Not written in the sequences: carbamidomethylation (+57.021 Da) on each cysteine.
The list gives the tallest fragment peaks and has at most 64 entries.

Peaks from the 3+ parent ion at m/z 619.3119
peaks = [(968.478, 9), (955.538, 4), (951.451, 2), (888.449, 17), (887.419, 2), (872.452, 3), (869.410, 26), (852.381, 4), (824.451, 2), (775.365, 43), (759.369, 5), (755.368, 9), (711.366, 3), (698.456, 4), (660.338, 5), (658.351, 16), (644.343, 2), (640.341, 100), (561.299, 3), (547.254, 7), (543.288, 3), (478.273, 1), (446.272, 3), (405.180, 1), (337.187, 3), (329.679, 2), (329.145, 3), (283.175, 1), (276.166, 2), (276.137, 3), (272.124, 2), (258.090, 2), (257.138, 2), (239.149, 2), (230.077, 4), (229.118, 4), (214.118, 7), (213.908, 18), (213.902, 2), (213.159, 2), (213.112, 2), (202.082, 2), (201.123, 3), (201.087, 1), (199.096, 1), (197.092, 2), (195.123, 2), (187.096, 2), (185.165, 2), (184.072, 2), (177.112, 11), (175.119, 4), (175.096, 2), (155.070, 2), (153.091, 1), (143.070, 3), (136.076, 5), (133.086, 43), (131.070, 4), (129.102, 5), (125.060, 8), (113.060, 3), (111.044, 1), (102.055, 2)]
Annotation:
| m/z | ion |
|---|---|
| 175.119 | y1 |
| 276.166 | y2 |
| 446.272 | y4 |
| 543.288 | y5 |
| 640.341 | y6 |
| 755.368 | y7 |
| 869.410 | y8 |
| 968.478 | y9 |
| 276.137 | b2 |
| 405.180 | b3 |
| 547.254 | b5 |
| 660.338 | b6 |
| 775.365 | b7 |
| 888.449 | b8 |
| 852.381 | y8-NH3 |
| 951.451 | y9-NH3 |
| 711.366 | b7-CH4SO |
| 824.451 | b8-CH4SO |
| 185.165 | internal-IV-CO |
| 201.087 | internal-EA |
| 201.123 | internal-LD-CO |
| 202.082 | internal-ND-CO |
| 213.159 | internal-IV |
| 214.118 | internal-VN |
| 229.118 | internal-LD |
| 230.077 | internal-ND |
| 272.124 | internal-EAA |
| 329.145 | internal-VND |
| 102.055 | immonium E |
Interpretation: M(+15.99)KEAALDIVNDPN(-17.03)GITR
Est. probability: 0.75
Neutral mass: 1854.914 Da

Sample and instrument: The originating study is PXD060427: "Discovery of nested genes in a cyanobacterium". The sample is from Synechocystis sp. PCC 6803. Sample details: strain: PCC 6803; material: cells; genotype: wild type with plasmid pVZ322S expressing Slr1079-3xFLAG; treatment: bait: Slr1079-3xFLAG; time: 24 h after rhamnose induction; medium: CD medium (high-density cultivation); extract: anti-FLAG co-immunoprecipitation eluate. Protein digestion was performed with trypsin. Instrument used: Q Exactive HF. The software merged each recognised isotope cluster into one peak at charge 1.